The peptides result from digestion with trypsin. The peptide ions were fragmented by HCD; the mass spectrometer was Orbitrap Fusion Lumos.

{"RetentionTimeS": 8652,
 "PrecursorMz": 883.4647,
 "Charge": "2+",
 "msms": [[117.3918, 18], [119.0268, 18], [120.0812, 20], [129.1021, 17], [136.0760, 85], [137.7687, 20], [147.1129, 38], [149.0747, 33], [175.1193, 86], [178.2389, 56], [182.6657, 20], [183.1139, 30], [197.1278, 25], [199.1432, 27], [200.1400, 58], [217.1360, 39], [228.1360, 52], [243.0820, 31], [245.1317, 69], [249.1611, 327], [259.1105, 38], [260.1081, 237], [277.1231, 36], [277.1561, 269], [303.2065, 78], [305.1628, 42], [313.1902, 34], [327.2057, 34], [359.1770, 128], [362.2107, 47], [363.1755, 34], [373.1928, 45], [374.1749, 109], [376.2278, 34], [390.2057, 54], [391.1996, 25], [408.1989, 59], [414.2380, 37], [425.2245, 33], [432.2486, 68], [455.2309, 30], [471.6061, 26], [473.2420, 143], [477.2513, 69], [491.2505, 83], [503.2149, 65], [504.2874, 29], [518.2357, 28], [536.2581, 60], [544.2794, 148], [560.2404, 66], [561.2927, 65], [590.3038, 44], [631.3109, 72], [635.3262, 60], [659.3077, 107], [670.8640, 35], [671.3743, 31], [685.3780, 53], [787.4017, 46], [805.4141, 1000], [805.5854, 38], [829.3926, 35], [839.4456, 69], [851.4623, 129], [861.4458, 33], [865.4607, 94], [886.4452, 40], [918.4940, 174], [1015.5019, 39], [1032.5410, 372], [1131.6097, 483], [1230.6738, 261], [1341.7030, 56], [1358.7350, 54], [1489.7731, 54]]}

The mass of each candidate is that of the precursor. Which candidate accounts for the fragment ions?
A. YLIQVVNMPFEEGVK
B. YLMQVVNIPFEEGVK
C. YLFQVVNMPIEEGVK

(B)
Count the b and y ions that match: 7 for A, 15 for B and 6 for C.

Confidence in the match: high, 99%
Fragment ions: 147.11 y1 +K, 303.21 y3 +GV, 432.25 y4 +E, 561.29 y5 +E, 805.41 y7 +PF, 918.49 y8 +I, 1032.54 y9 +N, 1131.61 y10 +V, 1230.67 y11 +V, 1358.74 y12 +Q, 1489.77 y13 +M, 277.16 b2 +YL, 408.20 b3 +M, 536.26 b4 +Q, 635.33 b5 +V, 129.10 y1-18, 414.24 y4-18, 787.40 y7-18, 1015.50 y9-17, 1341.70 y12-17, 670.86 y12-18^2, 518.24 b4-18, 249.16 a2, 199.14 VV internal, 200.14 QV-28 internal, 217.14 LM-28 internal, 228.14 QV internal, 245.13 LM internal, 260.11 MQ internal, 313.19 VVN internal, 327.21 QVV internal, 359.18 MQV internal, 373.19 LMQ internal, 374.17 PFE internal, 503.21 PFEE internal, 560.24 PFEEG internal, 659.31 PFEEGV internal, 120.08 imm. F, 136.08 imm. Y